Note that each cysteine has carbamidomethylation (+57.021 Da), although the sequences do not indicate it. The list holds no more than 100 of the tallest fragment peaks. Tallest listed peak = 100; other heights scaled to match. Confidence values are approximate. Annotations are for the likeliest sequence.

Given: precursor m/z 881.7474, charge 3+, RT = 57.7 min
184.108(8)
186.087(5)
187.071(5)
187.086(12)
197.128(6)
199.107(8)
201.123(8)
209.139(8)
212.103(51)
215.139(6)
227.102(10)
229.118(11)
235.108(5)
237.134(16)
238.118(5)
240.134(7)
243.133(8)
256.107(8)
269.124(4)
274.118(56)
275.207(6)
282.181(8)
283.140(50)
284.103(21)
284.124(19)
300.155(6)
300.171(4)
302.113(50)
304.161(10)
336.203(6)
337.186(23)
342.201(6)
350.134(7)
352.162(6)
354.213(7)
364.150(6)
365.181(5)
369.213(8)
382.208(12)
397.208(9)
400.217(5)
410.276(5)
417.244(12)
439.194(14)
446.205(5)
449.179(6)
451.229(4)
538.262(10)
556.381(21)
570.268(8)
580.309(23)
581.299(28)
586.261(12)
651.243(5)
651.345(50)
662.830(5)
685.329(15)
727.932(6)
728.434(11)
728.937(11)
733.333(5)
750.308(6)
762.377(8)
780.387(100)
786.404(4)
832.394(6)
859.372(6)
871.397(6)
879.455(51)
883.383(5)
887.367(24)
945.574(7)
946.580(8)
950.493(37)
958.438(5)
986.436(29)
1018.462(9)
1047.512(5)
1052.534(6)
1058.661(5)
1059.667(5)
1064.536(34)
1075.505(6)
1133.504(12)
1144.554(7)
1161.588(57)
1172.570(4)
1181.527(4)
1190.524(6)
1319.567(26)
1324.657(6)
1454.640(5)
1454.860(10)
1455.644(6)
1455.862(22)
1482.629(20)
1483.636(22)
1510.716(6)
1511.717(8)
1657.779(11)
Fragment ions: 304.161 (y2 +ER), 417.244 (y3 +I), 580.309 (y4 +Y), 651.345 (y5 +A), 780.387 (y6 +E), 879.455 (y7 +V), 950.493 (y8 +A), 1064.536 (y9 +N), 1161.588 (y10 +P), 581.299 (y10++), 1324.657 (y11 +Y), 662.830 (y11++), 1510.716 (y13 +GE), 1657.779 (y14 +F), 302.113 (b2 +DW), 449.179 (b3 +F), 651.243 (b5 +SD), 750.308 (b6 +V), 887.367 (b7 +H), 986.436 (b8 +V), 1133.504 (b9 +F), 1190.524 (b10 +G), 1319.567 (b11 +E), 1482.629 (b12 +Y), 400.217 (y3-NH3), 762.377 (y6-H2O), 1047.512 (y9-NH3), 1144.554 (y10-NH3), 284.103 (b2-H2O), 274.118 (a2), 859.372 (a7), 958.438 (a8), 1454.640 (a12), 184.108 (internal-PN-CO), 186.087 (internal-NA), 187.071 (internal-GE), 201.123 (internal-VE-CO), 209.139 (internal-VH-CO), 212.103 (internal-PN), 215.139 (internal-IE-CO), 229.118 (internal-VE), 235.108 (internal-FS), 237.134 (internal-VH), 243.133 (internal-IE), 283.140 (internal-PNA), 300.155 (internal-AVE), 336.203 (internal-VHV), 350.134 (internal-FSD), 352.162 (internal-DVH), 364.150 (internal-EAY), 382.208 (internal-PNAV), 439.194 (internal-SDVH), 446.205 (internal-YPNA), 451.229 (internal-DVHV), 1455.644 (a12 13C), 1483.636 (b12 13C), 1511.717 (y13 13C)
Likeliest peptide: DWFSDVHVFGEYPNAVEAYIER, 99%
Elemental formula: C123H167N29O37 | Mass error: +4.8 ppm | Cleavages seen: 18 of 21 | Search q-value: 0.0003 | Order not shown by the fragments: D1-W2, S4-D5, E21-R22
Probably co-isolated: AAEGNNFGTVLIPEGLIEFIPAIKK (3+, m/z 881.16): 275.207 (y2), 556.381 (y5), 945.574 (y8), 1058.661 (y9), 1454.860 (y13)

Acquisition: Protein cleavage by trypsin. The peptide ions were fragmented by HCD; the mass spectrometer was Q Exactive.